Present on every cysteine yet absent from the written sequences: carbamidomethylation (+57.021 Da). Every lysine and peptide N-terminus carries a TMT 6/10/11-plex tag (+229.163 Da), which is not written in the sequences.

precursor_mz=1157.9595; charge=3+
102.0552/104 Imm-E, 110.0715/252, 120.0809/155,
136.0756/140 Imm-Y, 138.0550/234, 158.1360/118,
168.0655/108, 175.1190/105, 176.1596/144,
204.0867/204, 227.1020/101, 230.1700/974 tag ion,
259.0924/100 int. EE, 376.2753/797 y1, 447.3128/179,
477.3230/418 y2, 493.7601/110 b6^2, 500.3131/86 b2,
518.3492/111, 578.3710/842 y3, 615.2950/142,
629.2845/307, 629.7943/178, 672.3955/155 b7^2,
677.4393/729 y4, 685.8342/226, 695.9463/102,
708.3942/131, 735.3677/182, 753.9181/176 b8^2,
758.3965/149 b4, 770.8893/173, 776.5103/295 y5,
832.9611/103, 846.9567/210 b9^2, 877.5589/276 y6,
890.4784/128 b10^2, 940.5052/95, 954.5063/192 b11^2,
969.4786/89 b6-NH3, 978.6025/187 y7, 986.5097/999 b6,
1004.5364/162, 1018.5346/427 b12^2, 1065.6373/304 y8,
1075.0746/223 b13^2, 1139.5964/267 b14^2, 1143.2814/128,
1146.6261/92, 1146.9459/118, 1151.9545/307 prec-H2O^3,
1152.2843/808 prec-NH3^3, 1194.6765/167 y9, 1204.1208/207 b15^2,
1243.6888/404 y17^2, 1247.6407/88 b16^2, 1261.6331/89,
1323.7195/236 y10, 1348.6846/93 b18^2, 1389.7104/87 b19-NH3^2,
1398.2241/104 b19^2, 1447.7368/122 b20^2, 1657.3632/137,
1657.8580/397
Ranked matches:
- NREELDKYWSQQIEESTTVVTTK (near certain)
Modified residues: only the fixed ones
Theoretical neutral mass: 3470.8502 Da
Error: +1.9 ppm
Cleavages seen: 19 of 22
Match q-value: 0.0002
Taxon: Mus musculus
Observed mass: 3470.857 Da
Order not fixed by the main ion series: N1-R2, L5-D6

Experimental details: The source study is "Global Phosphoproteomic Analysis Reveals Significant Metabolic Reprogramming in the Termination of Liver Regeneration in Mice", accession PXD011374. The material is from Mus musculus. Conditions of this sample: material: liver; extract: phosphopeptides (IMAC enrichment). Enzyme: trypsin. Spectra from Q Exactive Plus, fragmentation method HCD.